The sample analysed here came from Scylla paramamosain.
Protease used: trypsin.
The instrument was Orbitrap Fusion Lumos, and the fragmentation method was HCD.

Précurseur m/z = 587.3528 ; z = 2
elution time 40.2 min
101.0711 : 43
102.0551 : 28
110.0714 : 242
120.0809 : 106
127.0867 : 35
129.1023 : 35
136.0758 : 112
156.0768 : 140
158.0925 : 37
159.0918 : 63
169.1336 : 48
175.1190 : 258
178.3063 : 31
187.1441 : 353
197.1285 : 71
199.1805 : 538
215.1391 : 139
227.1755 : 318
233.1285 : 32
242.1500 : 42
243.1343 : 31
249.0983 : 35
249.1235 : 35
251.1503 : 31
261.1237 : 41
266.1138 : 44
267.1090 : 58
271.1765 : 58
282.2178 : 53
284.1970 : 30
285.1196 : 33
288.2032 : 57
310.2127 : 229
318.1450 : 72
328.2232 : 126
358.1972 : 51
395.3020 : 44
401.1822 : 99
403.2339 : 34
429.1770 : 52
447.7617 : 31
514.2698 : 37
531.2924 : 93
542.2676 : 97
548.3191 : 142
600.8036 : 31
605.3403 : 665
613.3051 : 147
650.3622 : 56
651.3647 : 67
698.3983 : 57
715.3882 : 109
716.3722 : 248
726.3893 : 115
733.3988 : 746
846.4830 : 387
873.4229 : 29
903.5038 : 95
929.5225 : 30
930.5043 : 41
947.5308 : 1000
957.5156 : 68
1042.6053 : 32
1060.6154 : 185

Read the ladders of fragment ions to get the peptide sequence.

The precursor ion at m/z 587.3528 carries charge 2+, so its neutral mass is 1172.691 Da.

y ladder (C-terminus first), start = water + proton (19.018):
y1 175.1190: +156.1012 = R
y2 288.2032: +113.0842 = L/I
y4 548.3191: +260.1159 = a gap consistent with L/I + M(+15.99), or P + Y
y5 605.3403: +57.0212 = G
y6 733.3988: +128.0585 = Q
y7 846.4830: +113.0842 = L/I
y8 947.5308: +101.0478 = T
y9 1060.6154: +113.0846 = L/I
Delta mass, final y ion to intact peptide (MH+): 113.08 = L/I

Series: b; read from: N-terminus; start: a proton (1.007):
b2 227.1755: +226.1682 = perhaps L/I + L/I
b3 328.2232: +101.0477 = T

Combined: LLTLQG{260.1159}LR. These steps give only the mass of each gap. Any L could be I.

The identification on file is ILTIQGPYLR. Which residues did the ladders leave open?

260.1159 = PY (calculated 260.116)
The peptide's calculated mass is 1172.692 Da.

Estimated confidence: 99%
Explained peaks: 101.0711 Q immonium, 136.0758 Y immonium, 158.0925 y1-17, 175.1190 y1, 187.1441 int. LT-28, 197.1285 int. LT-18, 199.1805 a2, 215.1391 int. LT, 227.1755 b2, 233.1285 int. PY-28, 242.1500 int. IQ, 261.1237 int. PY, 271.1765 y2-17, 288.2032 y2, 310.2127 b3-18, 318.1450 int. GPY, 328.2232 b3, 531.2924 y4-17, 548.3191 y4, 605.3403 y5, 716.3722 y6-17, 733.3988 y6, 846.4830 y7, 929.5225 y8-18, 930.5043 y8-17, 947.5308 y8, 1042.6053 y9-18, 1060.6154 y9